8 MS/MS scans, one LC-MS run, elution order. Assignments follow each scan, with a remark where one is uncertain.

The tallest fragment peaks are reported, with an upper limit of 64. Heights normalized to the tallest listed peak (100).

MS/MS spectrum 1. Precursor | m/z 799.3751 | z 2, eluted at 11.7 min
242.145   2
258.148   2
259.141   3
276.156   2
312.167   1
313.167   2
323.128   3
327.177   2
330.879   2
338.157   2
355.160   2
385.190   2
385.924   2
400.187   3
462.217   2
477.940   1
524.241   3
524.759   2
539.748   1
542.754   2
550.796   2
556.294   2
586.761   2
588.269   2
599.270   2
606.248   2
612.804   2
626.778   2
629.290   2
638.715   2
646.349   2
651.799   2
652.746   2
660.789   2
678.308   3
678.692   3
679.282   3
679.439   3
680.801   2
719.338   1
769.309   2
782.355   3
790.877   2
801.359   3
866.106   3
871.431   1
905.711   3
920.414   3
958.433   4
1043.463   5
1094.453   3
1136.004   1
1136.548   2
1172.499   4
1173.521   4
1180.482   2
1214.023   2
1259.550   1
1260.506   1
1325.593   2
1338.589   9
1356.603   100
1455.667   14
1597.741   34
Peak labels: 276.16 y2 +EK, 462.22 y4 +AN[Deamidated], 1172.50 y12, 586.76 y12++, 1259.55 y13 +S, 1356.60 y14 +P, 1455.67 y15 +V, 1136.55 b13, 258.15 y2-H2O, 1338.59 y14-H2O, 719.34 y15-H2O++, 790.88 p-NH3++, 1597.74 p
Candidates:
* AAVPSGASTGAHEAN[Deamidated]EK, moderate

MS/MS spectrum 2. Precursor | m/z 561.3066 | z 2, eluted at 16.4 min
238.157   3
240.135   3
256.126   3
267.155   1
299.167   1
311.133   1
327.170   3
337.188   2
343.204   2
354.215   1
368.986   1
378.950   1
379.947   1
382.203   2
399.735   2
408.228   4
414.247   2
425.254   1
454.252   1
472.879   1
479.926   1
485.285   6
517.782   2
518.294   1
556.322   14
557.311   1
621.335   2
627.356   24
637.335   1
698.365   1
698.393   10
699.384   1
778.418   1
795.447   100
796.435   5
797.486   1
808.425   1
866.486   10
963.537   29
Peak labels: 343.20 y3 +APR, 414.25 y4 +A, 485.29 y5 +A, 556.32 y6 +A, 627.36 y7 +A, 698.39 y8 +A, 795.45 y9 +P, 866.49 y10 +A, 963.54 y11 +P, 517.78 y12++ +A, 256.13 b3 +SAP, 327.17 b4 +A, 637.34 b8, 778.42 y9-NH3, 240.14 int APA, 337.19 int APAP
Candidates:
* SAPAPAAAAAAPR, very strong
Elemental formula: C48H80N16O15 | Calculated monoisotopic mass: 1120.5989 Da | From protein: Dihydrolipoyllysine-residue succinyltransferase component of 2-oxoglutarate dehydrogenase complex (sucB, A0A0H3C529) | Location: 155-167

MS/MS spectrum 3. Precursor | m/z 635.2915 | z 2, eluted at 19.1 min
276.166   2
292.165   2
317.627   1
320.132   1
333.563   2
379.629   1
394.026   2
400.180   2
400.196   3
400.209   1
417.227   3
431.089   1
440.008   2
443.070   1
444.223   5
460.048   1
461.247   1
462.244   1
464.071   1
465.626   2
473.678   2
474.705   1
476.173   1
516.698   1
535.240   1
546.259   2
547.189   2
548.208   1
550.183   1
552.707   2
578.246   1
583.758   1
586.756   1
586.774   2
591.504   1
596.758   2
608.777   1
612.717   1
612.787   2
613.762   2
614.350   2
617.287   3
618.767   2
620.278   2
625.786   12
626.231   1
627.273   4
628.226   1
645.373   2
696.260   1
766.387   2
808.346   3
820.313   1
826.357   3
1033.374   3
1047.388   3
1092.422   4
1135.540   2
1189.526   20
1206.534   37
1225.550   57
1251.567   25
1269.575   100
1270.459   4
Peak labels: 276.17 y2 +TR, 461.25 y4 +NA, 645.37 y6 +AL, 696.26 b6, 444.22 y4-NH3, 1269.58 p
Candidates:
* DRVDDALNATR, carrying an aluminium ion in place of three protons (+23.958 Da) at an undetermined site, very weak

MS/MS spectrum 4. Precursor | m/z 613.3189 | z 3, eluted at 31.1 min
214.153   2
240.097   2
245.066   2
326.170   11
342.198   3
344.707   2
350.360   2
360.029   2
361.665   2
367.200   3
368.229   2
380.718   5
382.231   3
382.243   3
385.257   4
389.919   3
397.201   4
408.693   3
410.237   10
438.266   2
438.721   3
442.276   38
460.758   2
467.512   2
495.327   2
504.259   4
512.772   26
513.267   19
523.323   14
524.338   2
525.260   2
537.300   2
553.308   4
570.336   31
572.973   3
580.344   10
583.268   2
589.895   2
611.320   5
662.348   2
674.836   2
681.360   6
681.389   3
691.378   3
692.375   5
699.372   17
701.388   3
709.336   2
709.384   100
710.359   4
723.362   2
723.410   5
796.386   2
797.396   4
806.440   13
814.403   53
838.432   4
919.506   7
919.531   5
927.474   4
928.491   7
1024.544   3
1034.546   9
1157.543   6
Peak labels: 385.26 y3 +PIR, 442.28 y4 +G, 570.34 y5 +Q, 699.37 y6 +E, 927.47 y8 +ID, 512.77 y9++ +P, 662.35 y12++ +IGE, 814.40 b7, 1024.54 b9 +PI, 368.23 y3-NH3, 553.31 y5-NH3, 681.36 y6-H2O, 796.39 y7-H2O, 504.26 y9-NH3++, 611.32 b5-NH3, 797.40 b7-NH3, 326.17 int PID, 583.27 int PIDEQ
Candidates:
* [Carbamidomethyl]-IMNVIGEPIDEQGPIR, moderate

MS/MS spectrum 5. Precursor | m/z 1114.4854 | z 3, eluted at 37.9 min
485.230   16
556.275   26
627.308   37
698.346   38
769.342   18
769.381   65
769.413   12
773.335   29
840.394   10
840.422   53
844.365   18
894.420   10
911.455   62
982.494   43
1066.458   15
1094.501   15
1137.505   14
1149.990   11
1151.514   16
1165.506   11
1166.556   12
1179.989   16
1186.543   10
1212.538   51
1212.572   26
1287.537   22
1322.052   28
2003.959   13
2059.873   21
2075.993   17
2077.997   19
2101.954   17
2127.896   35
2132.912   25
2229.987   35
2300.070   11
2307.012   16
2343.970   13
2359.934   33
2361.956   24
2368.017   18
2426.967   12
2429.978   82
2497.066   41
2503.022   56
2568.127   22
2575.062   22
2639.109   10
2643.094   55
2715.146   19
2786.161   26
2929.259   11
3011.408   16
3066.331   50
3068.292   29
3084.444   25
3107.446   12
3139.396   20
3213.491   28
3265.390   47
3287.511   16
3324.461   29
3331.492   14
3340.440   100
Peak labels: 2359.93 y24, 2715.15 y29, 2786.16 y30 +A, 485.23 b6, 556.28 b7 +A, 627.31 b8 +A, 698.35 b9 +A, 769.38 b10 +A, 840.42 b11 +A, 911.46 b12 +A, 982.49 b13 +A, 2075.99 b24
Candidates:
* AAAAEAAAAAAAAPAVEEAPAEEAPAAEAPAEEASEG plus a calcium ion in place of two protons (+37.947 Da), site not determined, weak

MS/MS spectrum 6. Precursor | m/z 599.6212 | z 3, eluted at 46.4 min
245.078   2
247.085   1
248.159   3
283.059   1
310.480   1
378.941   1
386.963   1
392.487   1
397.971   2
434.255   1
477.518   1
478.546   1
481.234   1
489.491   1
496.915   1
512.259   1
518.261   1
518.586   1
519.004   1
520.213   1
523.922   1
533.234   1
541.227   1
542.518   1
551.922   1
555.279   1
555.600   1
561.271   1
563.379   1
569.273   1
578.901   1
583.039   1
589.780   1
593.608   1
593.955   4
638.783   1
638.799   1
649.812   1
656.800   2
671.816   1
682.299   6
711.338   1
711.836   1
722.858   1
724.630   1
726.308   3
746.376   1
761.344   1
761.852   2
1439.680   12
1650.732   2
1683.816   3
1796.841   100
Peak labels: 248.16 y2 +TK, 434.26 y4 +SV, 671.82 y12++, 1439.68 y13 +P, 518.26 y14+++ +L, 561.27 y15+++ +E, 245.08 b2 +DE, 1650.73 b15, 589.78 y11-NH3++, 711.34 y13-H2O++, 711.84 y13-NH3++, 593.61 p-H2O+++, 1796.84 p
Candidates:
* DELPFPAINVNDSVTK plus a potassium ion in place of a proton (+37.956 Da), site not determined, weak

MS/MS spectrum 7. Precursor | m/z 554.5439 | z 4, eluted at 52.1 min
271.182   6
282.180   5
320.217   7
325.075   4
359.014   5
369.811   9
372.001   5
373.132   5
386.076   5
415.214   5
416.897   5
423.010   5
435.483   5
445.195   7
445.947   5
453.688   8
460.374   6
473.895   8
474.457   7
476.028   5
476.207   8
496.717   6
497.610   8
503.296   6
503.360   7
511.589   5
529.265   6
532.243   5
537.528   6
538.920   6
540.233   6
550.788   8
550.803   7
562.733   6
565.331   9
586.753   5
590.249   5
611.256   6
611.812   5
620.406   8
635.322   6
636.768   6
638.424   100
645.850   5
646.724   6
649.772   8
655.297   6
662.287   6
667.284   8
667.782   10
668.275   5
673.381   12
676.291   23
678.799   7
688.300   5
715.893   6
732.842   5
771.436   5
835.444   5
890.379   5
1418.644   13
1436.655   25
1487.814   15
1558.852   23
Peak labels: 638.42 y6, 715.89 y13++, 1487.81 y14 +G, 1558.85 y15 +A, 529.27 b5, 835.44 y16-NH3++, 282.18 int PAL
Candidates:
* QTPTTQAGSVDLNLIPPALIK + a calcium ion in place of two protons (+37.947 Da) (site open), weak

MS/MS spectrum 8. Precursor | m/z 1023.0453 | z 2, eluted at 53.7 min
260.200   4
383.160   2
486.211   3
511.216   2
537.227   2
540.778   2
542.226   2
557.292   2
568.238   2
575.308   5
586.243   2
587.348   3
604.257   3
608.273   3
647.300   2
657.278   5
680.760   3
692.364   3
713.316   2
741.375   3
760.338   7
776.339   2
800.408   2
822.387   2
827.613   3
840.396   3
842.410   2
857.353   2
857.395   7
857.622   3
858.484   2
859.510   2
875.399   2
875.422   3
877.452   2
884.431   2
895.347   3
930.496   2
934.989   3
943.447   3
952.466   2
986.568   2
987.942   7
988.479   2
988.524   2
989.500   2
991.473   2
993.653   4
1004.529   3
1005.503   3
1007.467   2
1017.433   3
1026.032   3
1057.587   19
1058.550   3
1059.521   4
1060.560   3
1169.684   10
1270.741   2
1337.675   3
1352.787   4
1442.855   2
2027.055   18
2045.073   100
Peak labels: 260.20 y2 +LK, 575.31 y5 +Q[Deamidated]EG, 858.48 y8 +AIV, 986.57 y9 +Q, 1057.59 y10 +A, 604.26 b7, 776.34 b9 +AT, 875.40 b10 +V, 988.48 b11 +L, 1059.52 b12 +A, 557.29 y5-H2O, 1352.79 y13-H2O, 586.24 b7-H2O, 657.28 b8-H2O, 857.40 b10-H2O, 2045.07 p
Candidates:
* AGDGTTTATVLAQAIVQ[Deamidated]EGLK, very weak

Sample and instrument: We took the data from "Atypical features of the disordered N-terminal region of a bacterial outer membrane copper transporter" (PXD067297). Organism of origin: Caulobacter vibrioides NA1000. Conditions of this sample: strain: NA1000; medium: PYE. Cleavage enzyme: trypsin. Recorded on timsTOF Pro.